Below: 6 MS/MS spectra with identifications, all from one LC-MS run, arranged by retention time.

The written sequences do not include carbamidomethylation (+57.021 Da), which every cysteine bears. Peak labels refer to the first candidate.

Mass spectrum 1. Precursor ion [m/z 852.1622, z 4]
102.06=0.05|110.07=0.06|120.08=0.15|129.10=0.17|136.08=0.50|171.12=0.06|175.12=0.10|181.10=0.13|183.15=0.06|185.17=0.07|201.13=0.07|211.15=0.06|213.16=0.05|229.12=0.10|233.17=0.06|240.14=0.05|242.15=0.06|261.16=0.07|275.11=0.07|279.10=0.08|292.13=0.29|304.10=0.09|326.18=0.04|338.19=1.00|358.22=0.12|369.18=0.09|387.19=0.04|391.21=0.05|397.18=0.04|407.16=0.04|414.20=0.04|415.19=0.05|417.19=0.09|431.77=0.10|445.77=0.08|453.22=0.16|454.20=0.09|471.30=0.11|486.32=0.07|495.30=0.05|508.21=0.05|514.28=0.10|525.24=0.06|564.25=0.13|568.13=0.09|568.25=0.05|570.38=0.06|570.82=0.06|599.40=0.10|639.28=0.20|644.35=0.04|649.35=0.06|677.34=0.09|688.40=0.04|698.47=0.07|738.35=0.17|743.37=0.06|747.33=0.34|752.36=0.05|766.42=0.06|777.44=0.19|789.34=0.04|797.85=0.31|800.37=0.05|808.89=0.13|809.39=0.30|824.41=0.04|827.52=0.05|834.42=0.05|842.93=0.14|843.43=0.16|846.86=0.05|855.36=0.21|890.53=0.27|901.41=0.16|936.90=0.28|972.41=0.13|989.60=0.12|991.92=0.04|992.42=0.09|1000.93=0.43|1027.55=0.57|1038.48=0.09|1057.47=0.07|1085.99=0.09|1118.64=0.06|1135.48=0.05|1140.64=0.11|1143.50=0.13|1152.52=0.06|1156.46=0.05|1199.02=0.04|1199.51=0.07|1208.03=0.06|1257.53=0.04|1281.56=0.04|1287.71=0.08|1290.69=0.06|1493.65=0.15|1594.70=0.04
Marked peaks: 102.06 -> E immonium, 110.07 -> H immonium, 120.08 -> F immonium, 136.08 -> Y immonium, 171.12 -> int GL, 175.12 -> y1, 183.15 -> int PL-CO, 185.17 -> int IV-CO, 201.13 -> int VE-CO, 211.15 -> int PL, 213.16 -> int IV, 229.12 -> int VE, 233.17 -> int LF-CO, 242.15 -> int LGA, 261.16 -> int LF, 275.11 -> b2-NH3, 279.10 -> int YD, 292.13 -> b2, 338.19 -> y2, 358.22 -> int PLF, 407.16 -> int GAYD, 415.19 -> int EN[Deamidated]GL, 445.77 -> b7²⁺, 453.22 -> y3, 471.30 -> int PLFI, 495.30 -> b8²⁺, 568.25 -> y4, 570.38 -> int PLFIV, 639.28 -> y5, 738.35 -> y6, 747.33 -> y12²⁺, 766.42 -> b14²⁺, 777.44 -> b6, 789.34 -> y13-NH3²⁺, 797.85 -> y13²⁺, 846.86 -> y14-NH3²⁺, 855.36 -> y14²⁺, 890.53 -> b7, 901.41 -> y7, 936.90 -> y15²⁺, 972.41 -> y16²⁺, 989.60 -> b8, 991.92 -> y17-H2O²⁺, 992.42 -> y17-NH3²⁺, 1000.93 -> y17²⁺, 1038.48 -> y8, 1057.47 -> y18²⁺, 1085.99 -> y19²⁺, 1118.64 -> b9, 1143.50 -> y20²⁺, 1152.52 -> y9, 1199.02 -> y21-H2O²⁺, 1199.51 -> y21-NH3²⁺, 1208.03 -> y21²⁺, 1281.56 -> y10, 1290.69 -> b11, 1493.65 -> y12, 1594.70 -> y13
Possible identities:
- YQKPLFIVEN[Deamidated]GLGAYDTPDENHYVADDYR via the M+2 peak (confidence 90%)
Share of listed intensity explained: 66%; Cleavages seen: 23 of 28; Protein's organism: Carnobacterium maltaromaticum

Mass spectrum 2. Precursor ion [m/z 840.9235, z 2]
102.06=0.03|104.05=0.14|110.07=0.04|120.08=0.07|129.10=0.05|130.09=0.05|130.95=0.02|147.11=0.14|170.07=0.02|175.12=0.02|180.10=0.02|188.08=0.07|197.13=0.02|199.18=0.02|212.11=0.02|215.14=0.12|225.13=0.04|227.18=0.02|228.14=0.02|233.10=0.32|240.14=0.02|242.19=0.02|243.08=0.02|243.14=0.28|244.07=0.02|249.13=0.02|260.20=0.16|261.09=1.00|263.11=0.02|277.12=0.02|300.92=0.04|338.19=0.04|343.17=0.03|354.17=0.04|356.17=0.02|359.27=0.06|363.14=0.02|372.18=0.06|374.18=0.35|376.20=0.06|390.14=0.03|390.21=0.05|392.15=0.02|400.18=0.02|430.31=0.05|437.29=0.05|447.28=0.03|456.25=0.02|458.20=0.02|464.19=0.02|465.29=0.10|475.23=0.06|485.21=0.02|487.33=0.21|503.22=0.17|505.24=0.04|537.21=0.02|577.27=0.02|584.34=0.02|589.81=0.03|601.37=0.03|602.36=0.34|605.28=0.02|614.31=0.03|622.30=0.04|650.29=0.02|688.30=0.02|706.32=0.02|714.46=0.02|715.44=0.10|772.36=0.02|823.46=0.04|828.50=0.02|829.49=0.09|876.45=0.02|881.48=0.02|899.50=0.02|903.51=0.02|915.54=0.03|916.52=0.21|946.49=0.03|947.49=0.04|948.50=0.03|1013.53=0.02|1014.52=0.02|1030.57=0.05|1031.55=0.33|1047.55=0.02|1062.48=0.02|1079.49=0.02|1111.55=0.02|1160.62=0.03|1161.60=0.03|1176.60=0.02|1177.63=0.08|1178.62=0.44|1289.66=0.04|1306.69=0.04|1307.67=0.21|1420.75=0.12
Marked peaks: 102.06 -> E immonium, 104.05 -> M immonium, 120.08 -> F immonium, 129.10 -> y1-H2O, 130.09 -> y1-NH3, 147.11 -> y1, 215.14 -> int EL-CO, 225.13 -> int EL-H2O, 228.14 -> int NL, 233.10 -> a2, 242.19 -> y2-H2O, 243.08 -> b2-H2O, 243.14 -> int EL, 249.13 -> int EF-CO, 260.20 -> y2, 261.09 -> b2, 263.11 -> int FD, 277.12 -> int EF, 343.17 -> int NLN[Deamidated], 354.17 -> int ELE-H2O, 356.17 -> b3-H2O, 359.27 -> y3, 372.18 -> int ELE, 374.18 -> b3, 390.21 -> int LEF, 392.15 -> int EFD, 430.31 -> y4, 464.19 -> int FDSN, 475.23 -> a4, 485.21 -> b4-H2O, 487.33 -> y5, 503.22 -> b4, 505.24 -> int LEFD, 589.81 -> y11²⁺, 602.36 -> y6, 622.30 -> a5, 650.29 -> b5, 715.44 -> y7, 829.49 -> y8, 899.50 -> y9-NH3, 916.52 -> y9, 1013.53 -> y10-H2O, 1014.52 -> y10-NH3, 1031.55 -> y10, 1079.49 -> b9, 1160.62 -> y11-H2O, 1161.60 -> y11-NH3, 1178.62 -> y11, 1289.66 -> y12-H2O, 1307.67 -> y12, 1420.75 -> y13
Possible identities:
- MELEFDSNLN[Deamidated]GAVIK (confidence 99%)
Share of listed intensity explained: 80%; Cleavages seen: 13 of 14; Protein's organism: Carnobacterium maltaromaticum

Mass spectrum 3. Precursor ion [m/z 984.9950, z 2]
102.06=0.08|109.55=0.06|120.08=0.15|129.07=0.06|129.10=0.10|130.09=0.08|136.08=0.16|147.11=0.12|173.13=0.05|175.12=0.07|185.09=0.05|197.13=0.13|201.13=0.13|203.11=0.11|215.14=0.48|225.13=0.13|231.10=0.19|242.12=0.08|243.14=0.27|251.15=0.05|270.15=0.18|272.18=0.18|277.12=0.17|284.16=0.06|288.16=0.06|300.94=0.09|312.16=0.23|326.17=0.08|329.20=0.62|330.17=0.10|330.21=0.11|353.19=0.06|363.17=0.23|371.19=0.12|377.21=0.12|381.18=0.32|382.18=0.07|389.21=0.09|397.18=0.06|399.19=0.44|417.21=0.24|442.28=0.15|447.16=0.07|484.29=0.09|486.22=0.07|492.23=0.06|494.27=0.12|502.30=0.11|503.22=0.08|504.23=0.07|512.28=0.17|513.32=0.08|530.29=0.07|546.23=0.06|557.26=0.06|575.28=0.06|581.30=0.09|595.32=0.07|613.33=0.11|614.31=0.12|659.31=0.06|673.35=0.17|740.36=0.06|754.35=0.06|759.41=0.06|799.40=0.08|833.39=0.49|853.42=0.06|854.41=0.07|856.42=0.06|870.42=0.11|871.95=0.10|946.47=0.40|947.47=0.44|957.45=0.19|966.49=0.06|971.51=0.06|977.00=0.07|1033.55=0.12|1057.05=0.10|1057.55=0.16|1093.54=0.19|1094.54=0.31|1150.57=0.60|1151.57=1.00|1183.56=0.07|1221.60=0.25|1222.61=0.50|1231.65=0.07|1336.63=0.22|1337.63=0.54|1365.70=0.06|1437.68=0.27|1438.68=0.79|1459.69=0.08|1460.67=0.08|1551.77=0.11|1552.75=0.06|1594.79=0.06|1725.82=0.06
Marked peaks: 102.06 -> a1, 120.08 -> F immonium, 175.12 -> y1, 215.14 -> a2, 225.13 -> b2-H2O, 243.14 -> b2, 270.15 -> int ISS-H2O, 272.18 -> y2, 288.16 -> int ISS, 312.16 -> b3-H2O, 329.20 -> y3, 330.17 -> b3, 389.21 -> a4, 399.19 -> b4-H2O, 417.21 -> b4, 442.28 -> y4, 502.30 -> a5, 512.28 -> b5-H2O, 513.32 -> y5, 530.29 -> b5, 613.33 -> b6-H2O, 673.35 -> y6, 799.40 -> b8-H2O, 833.39 -> y7, 854.41 -> y16-NH3²⁺, 856.42 -> b9-H2O, 946.47 -> y8, 947.47 -> y8 isotope, 1093.54 -> y9, 1094.54 -> y9 isotope, 1150.57 -> y10, 1151.57 -> y10 isotope, 1221.60 -> y11, 1222.61 -> y11 isotope, 1336.63 -> y12, 1337.63 -> y12 isotope, 1437.68 -> y13, 1438.68 -> y13 isotope
Possible identities:
- EISSLTDAGFICCALGPR via the M+2 peak (confidence 99%)
Share of listed intensity explained: 64%; Cleavages seen: 16 of 17; Protein's organism: Carnobacterium maltaromaticum

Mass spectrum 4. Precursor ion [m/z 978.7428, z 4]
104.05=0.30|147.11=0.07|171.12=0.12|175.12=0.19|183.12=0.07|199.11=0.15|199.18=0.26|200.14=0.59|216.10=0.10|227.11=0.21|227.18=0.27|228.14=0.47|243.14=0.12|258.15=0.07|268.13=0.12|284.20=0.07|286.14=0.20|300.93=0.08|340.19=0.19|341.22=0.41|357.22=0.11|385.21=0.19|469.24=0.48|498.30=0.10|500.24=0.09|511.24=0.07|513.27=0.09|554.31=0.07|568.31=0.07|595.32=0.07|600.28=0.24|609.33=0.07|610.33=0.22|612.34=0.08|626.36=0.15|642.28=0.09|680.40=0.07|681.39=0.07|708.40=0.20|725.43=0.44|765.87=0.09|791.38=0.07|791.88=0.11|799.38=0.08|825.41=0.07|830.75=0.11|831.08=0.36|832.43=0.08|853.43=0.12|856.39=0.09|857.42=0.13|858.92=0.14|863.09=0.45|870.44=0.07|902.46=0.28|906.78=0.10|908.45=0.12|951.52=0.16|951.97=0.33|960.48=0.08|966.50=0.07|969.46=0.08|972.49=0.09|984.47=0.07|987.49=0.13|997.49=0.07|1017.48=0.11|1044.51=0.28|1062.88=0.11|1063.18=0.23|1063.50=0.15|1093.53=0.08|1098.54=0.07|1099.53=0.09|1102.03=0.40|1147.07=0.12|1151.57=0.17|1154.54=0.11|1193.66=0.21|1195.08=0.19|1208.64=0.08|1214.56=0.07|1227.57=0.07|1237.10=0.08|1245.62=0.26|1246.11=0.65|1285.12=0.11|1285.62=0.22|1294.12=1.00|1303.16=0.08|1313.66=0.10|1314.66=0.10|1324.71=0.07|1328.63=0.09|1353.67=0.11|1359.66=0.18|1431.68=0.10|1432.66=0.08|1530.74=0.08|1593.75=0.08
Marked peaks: 104.05 -> M immonium, 171.12 -> int GI, 175.12 -> y1, 199.11 -> int PT, 199.18 -> int LL-CO, 200.14 -> a2, 227.11 -> int PE, 227.18 -> int LL, 228.14 -> b2, 243.14 -> int EL, 258.15 -> int ASV, 286.14 -> int LN[Deamidated]G, 340.19 -> int PEL, 341.22 -> b3, 385.21 -> int N[Deamidated]GIV, 469.24 -> int PELE, 500.24 -> y8-H2O²⁺, 513.27 -> b5, 554.31 -> y4, 600.28 -> int PELEM, 609.33 -> b6-NH3, 626.36 -> b6, 708.40 -> b7-NH3, 725.43 -> b7, 765.87 -> y12²⁺, 830.75 -> y22³⁺, 831.08 -> y22³⁺ isotope, 858.92 -> y14²⁺, 863.09 -> y23³⁺, 902.46 -> y7, 906.78 -> y24³⁺, 908.45 -> y15²⁺, 951.52 -> b9, 951.97 -> y16²⁺, 987.49 -> y17²⁺, 1017.48 -> y8, 1044.51 -> y18²⁺, 1093.53 -> y19-NH3²⁺, 1102.03 -> y19²⁺, 1151.57 -> y20²⁺, 1154.54 -> y9, 1193.66 -> b11, 1195.08 -> y21²⁺, 1237.10 -> y22-NH3²⁺, 1245.62 -> y22²⁺, 1246.11 -> y22²⁺ isotope, 1285.12 -> y23-H2O²⁺, 1285.62 -> y23-NH3²⁺, 1294.12 -> y23²⁺, 1324.71 -> b12, 1359.66 -> y24²⁺, 1431.68 -> y11, 1530.74 -> y12, 1593.75 -> y28²⁺
Possible identities:
- NLLN[Deamidated]GIVPELEMPTSVDNASVSVVNYHDGQYHLER via the M+1 peak (confidence 90%)
Share of listed intensity explained: 74%; Cleavages seen: 24 of 34; Protein's organism: Carnobacterium maltaromaticum

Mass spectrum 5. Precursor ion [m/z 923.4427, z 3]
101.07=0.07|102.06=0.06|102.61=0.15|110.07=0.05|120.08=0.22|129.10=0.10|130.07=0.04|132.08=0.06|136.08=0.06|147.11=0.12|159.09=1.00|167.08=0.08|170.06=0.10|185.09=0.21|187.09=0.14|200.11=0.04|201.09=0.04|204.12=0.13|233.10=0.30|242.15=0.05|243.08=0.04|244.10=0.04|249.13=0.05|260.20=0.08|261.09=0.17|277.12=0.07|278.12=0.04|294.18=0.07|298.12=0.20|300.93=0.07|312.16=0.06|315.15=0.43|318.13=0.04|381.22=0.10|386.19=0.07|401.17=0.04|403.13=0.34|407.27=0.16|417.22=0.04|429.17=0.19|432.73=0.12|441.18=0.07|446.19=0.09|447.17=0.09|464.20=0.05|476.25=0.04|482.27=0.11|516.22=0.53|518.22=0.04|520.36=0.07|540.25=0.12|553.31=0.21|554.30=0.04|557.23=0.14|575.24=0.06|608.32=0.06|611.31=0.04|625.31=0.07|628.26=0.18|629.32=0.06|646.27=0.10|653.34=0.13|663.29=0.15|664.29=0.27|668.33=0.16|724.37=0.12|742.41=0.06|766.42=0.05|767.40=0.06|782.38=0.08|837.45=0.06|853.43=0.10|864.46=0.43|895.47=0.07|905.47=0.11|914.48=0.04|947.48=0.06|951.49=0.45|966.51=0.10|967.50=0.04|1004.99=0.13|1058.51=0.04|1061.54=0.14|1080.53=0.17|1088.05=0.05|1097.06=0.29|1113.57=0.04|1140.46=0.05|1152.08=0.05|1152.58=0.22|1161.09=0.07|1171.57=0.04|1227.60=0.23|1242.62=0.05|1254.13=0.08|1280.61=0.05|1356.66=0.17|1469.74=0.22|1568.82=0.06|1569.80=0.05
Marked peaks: 101.07 -> Q immonium, 102.06 -> a1, 110.07 -> H immonium, 120.08 -> F immonium, 129.10 -> y1-H2O, 147.11 -> y1, 159.09 -> W immonium, 167.08 -> int SP-H2O, 185.09 -> int SP, 200.11 -> int QA, 233.10 -> a2, 243.08 -> b2-H2O, 249.13 -> int EF-CO, 261.09 -> b2, 277.12 -> int EF, 294.18 -> y2, 312.16 -> int PVD, 315.15 -> int WQ, 318.13 -> int MW, 381.22 -> y3, 386.19 -> int WQA, 429.17 -> b3-H2O, 432.73 -> y8²⁺, 441.18 -> int DTSH, 446.19 -> int MWQ, 447.17 -> b3, 476.25 -> y9²⁺, 482.27 -> y4, 553.31 -> y5, 557.23 -> b4-H2O, 575.24 -> b4, 628.26 -> b5-H2O, 646.27 -> b5, 668.33 -> y6, 767.40 -> y7, 853.43 -> y15²⁺, 864.46 -> y8, 947.48 -> y17²⁺, 951.49 -> y9, 1004.99 -> y18²⁺, 1061.54 -> y19²⁺, 1080.53 -> y10, 1088.05 -> y20-H2O²⁺, 1097.06 -> y20²⁺, 1152.08 -> y21-H2O²⁺, 1152.58 -> y21-NH3²⁺, 1161.09 -> y21²⁺, 1227.60 -> y11, 1254.13 -> y22²⁺, 1356.66 -> y12, 1469.74 -> y13, 1568.82 -> y14
Possible identities:
- EMWQAIDTSHVLEFESPVDATSFK via the M+1 peak (confidence 90%)
Share of listed intensity explained: 64%; Cleavages seen: 21 of 23; Protein's organism: Carnobacterium maltaromaticum

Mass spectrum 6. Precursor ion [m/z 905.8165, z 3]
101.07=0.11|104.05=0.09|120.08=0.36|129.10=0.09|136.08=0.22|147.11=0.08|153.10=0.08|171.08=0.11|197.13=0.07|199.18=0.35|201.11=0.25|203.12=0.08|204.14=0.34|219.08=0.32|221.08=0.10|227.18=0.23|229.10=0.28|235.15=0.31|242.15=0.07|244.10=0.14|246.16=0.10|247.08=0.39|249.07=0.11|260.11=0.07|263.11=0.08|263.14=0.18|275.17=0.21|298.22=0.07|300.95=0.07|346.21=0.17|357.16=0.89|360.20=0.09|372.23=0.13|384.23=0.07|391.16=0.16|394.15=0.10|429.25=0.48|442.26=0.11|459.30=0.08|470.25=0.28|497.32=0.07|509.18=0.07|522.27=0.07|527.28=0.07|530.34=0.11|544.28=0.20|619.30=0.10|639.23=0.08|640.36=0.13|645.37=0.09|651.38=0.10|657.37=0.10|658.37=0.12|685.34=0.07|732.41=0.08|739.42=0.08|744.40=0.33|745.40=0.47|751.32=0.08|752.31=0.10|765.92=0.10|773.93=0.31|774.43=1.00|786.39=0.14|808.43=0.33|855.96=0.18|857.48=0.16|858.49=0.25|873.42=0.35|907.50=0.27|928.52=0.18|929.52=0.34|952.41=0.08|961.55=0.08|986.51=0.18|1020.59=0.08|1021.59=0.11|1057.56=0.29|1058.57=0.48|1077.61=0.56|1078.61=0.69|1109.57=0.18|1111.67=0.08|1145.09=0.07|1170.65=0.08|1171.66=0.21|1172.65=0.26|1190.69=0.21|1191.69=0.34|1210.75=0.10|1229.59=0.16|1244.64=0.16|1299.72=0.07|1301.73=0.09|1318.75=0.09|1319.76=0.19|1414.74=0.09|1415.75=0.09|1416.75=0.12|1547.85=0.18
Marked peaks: 101.07 -> Q immonium, 104.05 -> M immonium, 120.08 -> F immonium, 136.08 -> Y immonium, 199.18 -> a2, 227.18 -> b2, 246.16 -> y2, 298.22 -> b3, 497.32 -> b5, 522.27 -> y4, 685.34 -> y5, 786.39 -> y6, 855.96 -> b17-H2O²⁺, 873.42 -> y7, 986.51 -> y8, 1109.57 -> y20²⁺, 1111.67 -> b10, 1145.09 -> y21²⁺, 1210.75 -> b11, 1229.59 -> y11, 1244.64 -> y23²⁺
Possible identities:
- IIAQAPTRFLVSGMGDALSTYFEAR via the M+1 peak (confidence 99%)
Share of listed intensity explained: 18%; Cleavages seen: 13 of 24; Protein's organism: Carnobacterium maltaromaticum

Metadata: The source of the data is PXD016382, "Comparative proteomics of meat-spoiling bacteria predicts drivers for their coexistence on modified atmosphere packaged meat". The digest was prepared with trypsin. Data were collected with HCD fragmentation on Q Exactive HF-X.